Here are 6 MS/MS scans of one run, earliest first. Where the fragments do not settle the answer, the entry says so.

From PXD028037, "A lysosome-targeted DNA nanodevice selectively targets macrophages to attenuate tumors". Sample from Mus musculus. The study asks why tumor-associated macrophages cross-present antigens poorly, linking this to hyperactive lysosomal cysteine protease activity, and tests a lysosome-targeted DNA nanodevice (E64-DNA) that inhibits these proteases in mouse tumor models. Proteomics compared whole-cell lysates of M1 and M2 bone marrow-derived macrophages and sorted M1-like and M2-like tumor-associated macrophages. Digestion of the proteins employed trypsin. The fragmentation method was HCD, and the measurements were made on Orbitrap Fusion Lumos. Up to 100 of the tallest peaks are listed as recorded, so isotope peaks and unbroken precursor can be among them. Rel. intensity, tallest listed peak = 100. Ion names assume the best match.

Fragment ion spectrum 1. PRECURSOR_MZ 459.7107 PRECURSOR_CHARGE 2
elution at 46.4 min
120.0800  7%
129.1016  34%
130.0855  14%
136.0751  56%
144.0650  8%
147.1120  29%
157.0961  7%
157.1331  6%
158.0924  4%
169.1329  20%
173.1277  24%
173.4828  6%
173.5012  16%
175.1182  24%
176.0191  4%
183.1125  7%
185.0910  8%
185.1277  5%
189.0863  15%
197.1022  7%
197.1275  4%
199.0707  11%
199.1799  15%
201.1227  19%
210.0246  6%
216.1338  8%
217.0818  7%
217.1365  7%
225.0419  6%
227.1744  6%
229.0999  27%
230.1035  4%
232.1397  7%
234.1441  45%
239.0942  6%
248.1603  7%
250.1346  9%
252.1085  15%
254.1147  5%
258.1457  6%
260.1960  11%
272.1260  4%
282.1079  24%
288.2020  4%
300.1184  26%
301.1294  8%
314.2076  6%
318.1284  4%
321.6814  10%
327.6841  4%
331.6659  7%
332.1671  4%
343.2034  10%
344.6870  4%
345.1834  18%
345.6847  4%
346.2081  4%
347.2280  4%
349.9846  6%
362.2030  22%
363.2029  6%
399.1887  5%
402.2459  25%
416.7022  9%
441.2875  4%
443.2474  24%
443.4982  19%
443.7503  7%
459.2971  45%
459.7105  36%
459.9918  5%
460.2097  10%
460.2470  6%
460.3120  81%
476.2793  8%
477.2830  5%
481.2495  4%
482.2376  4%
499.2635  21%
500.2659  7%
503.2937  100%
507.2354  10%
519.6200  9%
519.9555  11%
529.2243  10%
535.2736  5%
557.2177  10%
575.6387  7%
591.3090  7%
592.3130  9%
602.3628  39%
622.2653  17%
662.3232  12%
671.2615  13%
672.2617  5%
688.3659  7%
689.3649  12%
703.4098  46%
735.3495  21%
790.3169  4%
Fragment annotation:
y1 +K: 147.1120
y2 +T: 248.1603
y3 +N: 362.2030
y4 +H: 499.2635
y4^2: 250.1346
y5 +Y: 662.3232
y5^2: 331.6659
b4: 557.2177
b5 +N: 671.2615
y1-H2O: 129.1016
y1-NH3: 130.0855
y4-H2O: 481.2495
y4-NH3: 482.2376
a2: 229.0999
a4: 529.2243
p^2: 459.7105
Y immonium: 136.0751
a2 isotope: 230.1035
y5^2 isotope: 332.1671
y3 isotope: 363.2029
p^2 isotope: 460.2097
y4 isotope: 500.2659
b5 isotope: 672.2617
Top hit: C(pyrocam)LYHNTK
Assignment confidence: 65%

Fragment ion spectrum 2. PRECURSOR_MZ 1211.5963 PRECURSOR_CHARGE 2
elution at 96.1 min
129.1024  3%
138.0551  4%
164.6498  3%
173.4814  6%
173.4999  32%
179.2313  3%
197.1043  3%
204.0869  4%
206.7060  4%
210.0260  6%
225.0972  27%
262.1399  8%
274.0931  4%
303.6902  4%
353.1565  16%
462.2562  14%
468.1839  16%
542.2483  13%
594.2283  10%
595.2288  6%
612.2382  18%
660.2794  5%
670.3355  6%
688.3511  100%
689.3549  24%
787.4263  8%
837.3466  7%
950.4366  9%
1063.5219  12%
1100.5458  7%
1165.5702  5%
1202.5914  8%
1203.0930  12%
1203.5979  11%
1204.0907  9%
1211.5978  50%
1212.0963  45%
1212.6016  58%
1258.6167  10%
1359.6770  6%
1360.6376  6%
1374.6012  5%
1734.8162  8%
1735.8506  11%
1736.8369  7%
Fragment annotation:
y2 +DK: 262.1399
y4 +SL: 462.2562
y6 +PE: 688.3511
y7 +V: 787.4263
y10 +AQN: 1100.5458
y12 +GT: 1258.6167
y13 +T: 1359.6770
b2 +SH: 225.0972
b3 +Q: 353.1565
b4 +N(deam): 468.1839
b6 +GS: 612.2382
b8 +PQ: 837.3466
b9 +L: 950.4366
b10 +L: 1063.5219
b17: 1734.8162
y1-H2O: 129.1024
y6-H2O: 670.3355
b6-H2O: 594.2283
a2: 197.1043
p-H2O^2: 1202.5914
p^2: 1211.5978
int PESLD: 542.2483
b6-H2O isotope: 595.2288
y6 isotope: 689.3549
p-H2O^2 isotope: 1203.0930
p-H2O^2 2nd isotope: 1203.5979
p-H2O^2 3rd isotope: 1204.0907
p^2 isotope: 1212.0963
p^2 2nd isotope: 1212.6016
Top hit: SHQN(deam)GSPQLLTGTAQNVPESLDK
Assignment confidence: 99%
Backbone bonds with an ion: 13 of 22
Source protein: Nitric oxide synthase, inducible (Nos2, P29477)
Order not shown by the fragments: S1-H2, G5-S6, P7-Q8, G12-T13, A14-N16, P18-E19, S20-L21, D22-K23

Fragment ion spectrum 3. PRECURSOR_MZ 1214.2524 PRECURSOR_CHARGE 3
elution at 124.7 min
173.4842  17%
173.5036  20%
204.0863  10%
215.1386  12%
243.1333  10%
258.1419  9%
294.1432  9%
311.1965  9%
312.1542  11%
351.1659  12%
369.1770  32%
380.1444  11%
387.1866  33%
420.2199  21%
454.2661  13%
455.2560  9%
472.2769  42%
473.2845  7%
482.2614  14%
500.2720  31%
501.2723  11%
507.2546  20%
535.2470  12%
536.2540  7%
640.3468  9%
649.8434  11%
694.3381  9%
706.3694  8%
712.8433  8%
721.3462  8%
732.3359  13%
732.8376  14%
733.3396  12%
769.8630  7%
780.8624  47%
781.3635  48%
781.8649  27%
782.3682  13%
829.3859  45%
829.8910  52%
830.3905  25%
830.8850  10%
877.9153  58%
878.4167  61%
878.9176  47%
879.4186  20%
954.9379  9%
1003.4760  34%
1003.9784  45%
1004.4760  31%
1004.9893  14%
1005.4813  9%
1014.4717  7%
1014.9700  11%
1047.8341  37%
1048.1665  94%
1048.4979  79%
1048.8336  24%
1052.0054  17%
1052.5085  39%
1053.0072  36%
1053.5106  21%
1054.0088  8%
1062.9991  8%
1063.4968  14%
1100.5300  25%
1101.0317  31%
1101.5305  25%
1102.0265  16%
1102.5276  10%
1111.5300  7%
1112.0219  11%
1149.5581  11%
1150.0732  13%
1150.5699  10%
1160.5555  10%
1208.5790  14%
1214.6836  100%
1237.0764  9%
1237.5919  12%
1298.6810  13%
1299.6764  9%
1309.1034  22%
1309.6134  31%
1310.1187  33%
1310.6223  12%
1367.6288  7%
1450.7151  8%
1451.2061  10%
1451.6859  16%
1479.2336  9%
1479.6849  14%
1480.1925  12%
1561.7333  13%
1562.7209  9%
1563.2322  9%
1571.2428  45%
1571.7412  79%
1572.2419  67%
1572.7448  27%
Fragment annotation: no ion series assigned
Top hit: unidentified

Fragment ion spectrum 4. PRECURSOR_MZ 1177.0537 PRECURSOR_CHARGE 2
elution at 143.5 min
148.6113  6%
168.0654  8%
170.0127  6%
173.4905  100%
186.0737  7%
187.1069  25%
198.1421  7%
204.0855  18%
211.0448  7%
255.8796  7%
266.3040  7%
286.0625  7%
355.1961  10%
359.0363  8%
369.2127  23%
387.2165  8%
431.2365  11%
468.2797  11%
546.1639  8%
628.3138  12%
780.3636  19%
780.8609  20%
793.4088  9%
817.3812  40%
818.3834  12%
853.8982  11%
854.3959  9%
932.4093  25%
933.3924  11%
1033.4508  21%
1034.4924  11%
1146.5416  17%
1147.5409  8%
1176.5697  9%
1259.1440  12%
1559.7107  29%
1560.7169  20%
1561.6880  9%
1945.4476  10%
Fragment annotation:
y3 +QQR: 431.2365
y7: 817.3812
y8 +N(deam): 932.4093
y9 +T: 1033.4508
y10 +L: 1146.5416
y14: 1559.7107
y14^2: 780.3636
y15^2 +F: 853.8982
b2 +SV: 187.1069
b4 +LS: 387.2165
b4-H2O: 369.2127
b5-H2O: 468.2797
b6-H2O: 628.3138
y14^2 isotope: 780.8609
y7 isotope: 818.3834
y15^2 isotope: 854.3959
y10 isotope: 1147.5409
y14 isotope: 1560.7169
Top hit: SVLSVC(cam)FPGC(cam)VLTN(deam)GEAEQQR at M+1
Assignment confidence: 80%

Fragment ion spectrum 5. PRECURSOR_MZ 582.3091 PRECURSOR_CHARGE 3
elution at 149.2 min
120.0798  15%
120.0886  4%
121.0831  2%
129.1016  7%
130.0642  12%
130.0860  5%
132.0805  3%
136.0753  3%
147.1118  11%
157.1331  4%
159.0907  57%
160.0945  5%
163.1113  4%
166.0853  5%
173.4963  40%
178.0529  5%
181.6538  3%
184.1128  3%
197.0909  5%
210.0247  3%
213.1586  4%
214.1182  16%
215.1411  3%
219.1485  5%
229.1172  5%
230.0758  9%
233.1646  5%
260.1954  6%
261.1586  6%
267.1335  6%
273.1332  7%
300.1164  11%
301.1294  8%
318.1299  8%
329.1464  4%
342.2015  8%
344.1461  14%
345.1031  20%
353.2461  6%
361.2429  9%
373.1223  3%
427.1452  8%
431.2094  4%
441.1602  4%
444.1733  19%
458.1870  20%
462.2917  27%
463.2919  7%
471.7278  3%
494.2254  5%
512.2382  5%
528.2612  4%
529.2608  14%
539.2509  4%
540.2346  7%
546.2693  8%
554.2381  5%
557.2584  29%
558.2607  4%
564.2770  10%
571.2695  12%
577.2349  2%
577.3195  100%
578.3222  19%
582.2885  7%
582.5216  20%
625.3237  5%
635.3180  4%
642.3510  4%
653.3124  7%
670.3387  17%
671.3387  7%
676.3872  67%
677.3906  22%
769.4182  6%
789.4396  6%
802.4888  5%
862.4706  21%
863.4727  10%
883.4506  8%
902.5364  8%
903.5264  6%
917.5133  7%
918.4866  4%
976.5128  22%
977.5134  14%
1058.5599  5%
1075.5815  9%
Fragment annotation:
y1 +K: 147.1118
y2 +L: 260.1954
y3 +T: 361.2429
y4 +T: 462.2917
y5 +N(deam): 577.3195
y6 +V: 676.3872
y7 +W: 862.4706
y8 +N: 976.5128
y9 +V: 1075.5815
b2 +VN: 214.1182
b3 +D: 329.1464
b4 +D: 444.1733
b5 +I: 557.2584
b6 +I: 670.3387
b7 +V: 769.4182
b8 +N: 883.4506
y1-H2O: 129.1016
y1-NH3: 130.0860
y9-NH3: 1058.5599
b2-NH3: 197.0909
b4-NH3: 427.1452
b5-H2O: 539.2509
b5-NH3: 540.2346
b6-NH3: 653.3124
a5: 529.2608
int IV: 213.1586
int TL: 215.1411
int DI: 229.1172
int ND: 230.0758
int NW-CO: 273.1332
int N(deam)TT-H2O: 300.1164
int NW: 301.1294
int N(deam)TT: 318.1299
int DII: 342.2015
int DDI: 344.1461
int NDD: 345.1031
int NDDI: 458.1870
W immonium: 159.0907
W immonium isotope: 160.0945
y4 isotope: 463.2919
b5 isotope: 558.2607
y5 isotope: 578.3222
b6 isotope: 671.3387
y6 isotope: 677.3906
y7 isotope: 863.4727
y8 isotope: 977.5134
Top hit: VNDDIIVNWVN(deam)TTLK
Assignment confidence: 99%
Backbone bonds with an ion: 13 of 14
Source protein: Plastin-2 (Lcp1, Q61233)
Order not shown by the fragments: V1-N2

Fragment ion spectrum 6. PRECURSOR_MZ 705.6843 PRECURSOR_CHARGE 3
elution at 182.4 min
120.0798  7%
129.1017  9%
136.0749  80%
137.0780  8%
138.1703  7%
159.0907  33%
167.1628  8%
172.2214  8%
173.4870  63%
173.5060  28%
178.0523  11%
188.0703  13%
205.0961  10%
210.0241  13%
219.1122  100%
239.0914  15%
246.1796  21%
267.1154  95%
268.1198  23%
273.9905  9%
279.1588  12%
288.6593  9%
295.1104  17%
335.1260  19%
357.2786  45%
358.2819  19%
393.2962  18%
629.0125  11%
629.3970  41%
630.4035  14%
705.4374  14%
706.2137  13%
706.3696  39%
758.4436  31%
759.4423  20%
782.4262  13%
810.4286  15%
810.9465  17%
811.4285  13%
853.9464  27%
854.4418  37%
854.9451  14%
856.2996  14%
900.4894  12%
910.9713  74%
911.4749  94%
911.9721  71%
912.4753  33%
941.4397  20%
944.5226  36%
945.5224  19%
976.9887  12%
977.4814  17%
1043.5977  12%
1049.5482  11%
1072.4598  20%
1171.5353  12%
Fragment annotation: no ion series assigned
Top hit: unknown